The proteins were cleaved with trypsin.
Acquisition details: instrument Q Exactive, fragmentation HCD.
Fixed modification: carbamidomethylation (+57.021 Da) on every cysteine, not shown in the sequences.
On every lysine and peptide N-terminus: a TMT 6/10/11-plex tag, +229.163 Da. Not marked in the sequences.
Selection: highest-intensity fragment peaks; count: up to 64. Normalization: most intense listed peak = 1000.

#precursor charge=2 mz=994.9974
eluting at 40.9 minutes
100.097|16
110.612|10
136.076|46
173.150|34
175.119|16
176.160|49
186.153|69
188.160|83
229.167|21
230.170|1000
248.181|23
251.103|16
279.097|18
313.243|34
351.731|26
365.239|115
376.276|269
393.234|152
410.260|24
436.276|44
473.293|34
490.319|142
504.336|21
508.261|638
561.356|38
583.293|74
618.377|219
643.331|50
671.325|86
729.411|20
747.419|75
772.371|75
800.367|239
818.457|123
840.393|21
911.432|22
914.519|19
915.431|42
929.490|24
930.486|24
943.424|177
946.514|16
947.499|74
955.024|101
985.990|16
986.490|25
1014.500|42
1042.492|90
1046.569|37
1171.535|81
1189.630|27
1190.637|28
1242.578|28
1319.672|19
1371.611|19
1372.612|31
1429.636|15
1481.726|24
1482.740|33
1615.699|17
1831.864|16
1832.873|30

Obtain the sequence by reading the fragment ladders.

The neutral mass of the precursor (m/z 994.9974, 2+) is 1987.980 Da.

y series from the C-terminal end, starting value H2O + H+ (19.018):
y1 376.276: +357.258 = K(+229.16)
y2 490.319: +114.043 = N
y3 561.356: +71.037 = A
y4 618.377: +57.021 = G
y5 747.419: +129.042 = E
y6 818.457: +71.038 = A
y7 947.499: +129.042 = E
y8 1046.569: +99.070 = V
y9 1189.630: +143.061 = E(+14.02)
y11 1481.726: +292.096 = possibly E + Y (order not shown)
What is left from the last y ion to MH+: 507.26 = possibly D + Y, or F + M, after taking off the terminal +229.16 (order not shown)

With a proton (1.007) as the starting point, the b ladder from the N-terminus reads:
b1 393.234: +392.227 = Y with the terminal +229.16
b2 508.261: +115.027 = D
b3 671.325: +163.064 = Y
b4 800.367: +129.042 = E
b5 943.424: +143.057 = E(+14.02)
b6 1042.492: +99.068 = V
b7 1171.535: +129.043 = E
b8 1242.578: +71.043 = A
b9 1371.611: +129.033 = E

The peptide matched here is YDYEE(+14.02)VEAEGANK; its mass is calculated as 1987.978 Da.

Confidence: 0.90
Fragment annotation:
m/z 136.076: imm(Y)
m/z 230.170: tag ion
m/z 251.103: int DY-CO
m/z 279.097: int DY
m/z 365.239: a1
m/z 376.276: y1
m/z 393.234: b1
m/z 473.293: y2-NH3
m/z 490.319: y2
m/z 508.261: b2
m/z 561.356: y3
m/z 618.377: y4
m/z 643.331: a3
m/z 671.325: b3
m/z 729.411: y5-H2O
m/z 747.419: y5
m/z 772.371: a4
m/z 800.367: b4
m/z 818.457: y6
m/z 915.431: a5
m/z 929.490: y7-H2O
m/z 930.486: y7-H2O 13C
m/z 943.424: b5
m/z 947.499: y7
m/z 985.990: prec-H2O++
m/z 986.490: prec-NH3++
m/z 1014.500: a6
m/z 1042.492: b6
m/z 1046.569: y8
m/z 1171.535: b7
m/z 1189.630: y9
m/z 1190.637: y9 13C
m/z 1242.578: b8
m/z 1371.611: b9
m/z 1372.612: b9 13C
m/z 1481.726: y11
m/z 1482.740: y11 13C